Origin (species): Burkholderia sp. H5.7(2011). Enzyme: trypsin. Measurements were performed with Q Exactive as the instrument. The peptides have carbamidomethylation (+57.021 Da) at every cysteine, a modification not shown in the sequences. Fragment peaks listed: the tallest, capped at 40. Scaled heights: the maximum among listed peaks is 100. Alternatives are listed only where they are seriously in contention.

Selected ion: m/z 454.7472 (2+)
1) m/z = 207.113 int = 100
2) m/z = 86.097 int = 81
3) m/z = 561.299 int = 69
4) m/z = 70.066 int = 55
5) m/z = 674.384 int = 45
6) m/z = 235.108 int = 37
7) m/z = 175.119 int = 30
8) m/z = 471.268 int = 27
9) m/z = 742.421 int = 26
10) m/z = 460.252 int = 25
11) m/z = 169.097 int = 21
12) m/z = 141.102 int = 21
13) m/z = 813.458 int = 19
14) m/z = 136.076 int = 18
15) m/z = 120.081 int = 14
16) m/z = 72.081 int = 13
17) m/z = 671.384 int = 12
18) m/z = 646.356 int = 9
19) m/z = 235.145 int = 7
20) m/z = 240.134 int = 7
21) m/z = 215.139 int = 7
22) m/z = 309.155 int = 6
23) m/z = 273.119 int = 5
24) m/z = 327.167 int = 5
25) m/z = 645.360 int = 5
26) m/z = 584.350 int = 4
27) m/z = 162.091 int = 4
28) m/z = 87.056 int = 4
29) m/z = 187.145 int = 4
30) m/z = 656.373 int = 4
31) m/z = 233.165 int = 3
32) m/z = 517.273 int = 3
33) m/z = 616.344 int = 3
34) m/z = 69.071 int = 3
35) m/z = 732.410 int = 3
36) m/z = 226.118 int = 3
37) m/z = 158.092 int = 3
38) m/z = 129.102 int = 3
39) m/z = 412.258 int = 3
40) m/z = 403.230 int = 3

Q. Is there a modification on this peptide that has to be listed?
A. No.

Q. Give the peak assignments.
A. y1 = 175.119, y3 = 403.230, y4 = 460.252, y5 = 561.299, y6 = 674.384, b2 = 235.108, y1-NH3 = 158.092, y2-NH3 = 273.119, y6-H2O = 656.373, a2 = 207.113, internal IT-CO = 187.145, internal IT = 215.139, imm L/I = 86.097, imm F = 120.081

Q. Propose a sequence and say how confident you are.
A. SFITGIDR
Certainty: near certain
Not ruled out: none found